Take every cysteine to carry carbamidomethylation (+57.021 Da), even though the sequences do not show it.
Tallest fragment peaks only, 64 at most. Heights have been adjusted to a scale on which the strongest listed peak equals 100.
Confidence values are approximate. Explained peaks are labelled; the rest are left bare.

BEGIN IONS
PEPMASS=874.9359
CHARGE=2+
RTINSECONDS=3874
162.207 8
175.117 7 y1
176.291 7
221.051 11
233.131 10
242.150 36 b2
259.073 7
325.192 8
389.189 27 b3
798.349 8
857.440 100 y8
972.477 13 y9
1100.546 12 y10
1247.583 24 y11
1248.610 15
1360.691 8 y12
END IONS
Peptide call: IQM[Oxidation]IFQDPAASLNER, probability 0.99
Calculated mass: 1747.8563 Da; Precursor mass error: +0.5 ppm; Backbone bonds with an ion: 7 of 14; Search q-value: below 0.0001; Source protein: Oligopeptide transport ATP-binding protein AmiF (amiF, P18766); Organism: Streptococcus pneumoniae; Observed mass: 1747.857 Da; Residues the ladder does not order: I1-Q2, P8-E14

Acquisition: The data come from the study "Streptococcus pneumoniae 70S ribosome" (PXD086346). Organism: Streptococcus pneumoniae TIGR4. Purified 70S ribosomes were lysed in LDS buffer with nuclease. 20 µg of protein was run partway into a 10% Bis-Tris gel and Coomassie stained. Each lane was cut into three slices and digested with trypsin. LC-MS/MS on a Q Exactive HF. Experimental condition: strain: TIGR4; material: purified 70S ribosome; genotype: wild type; extract: in-gel trypsin digest, three gel slices. The enzyme used for digestion was trypsin. Acquisition instrument: Q Exactive HF.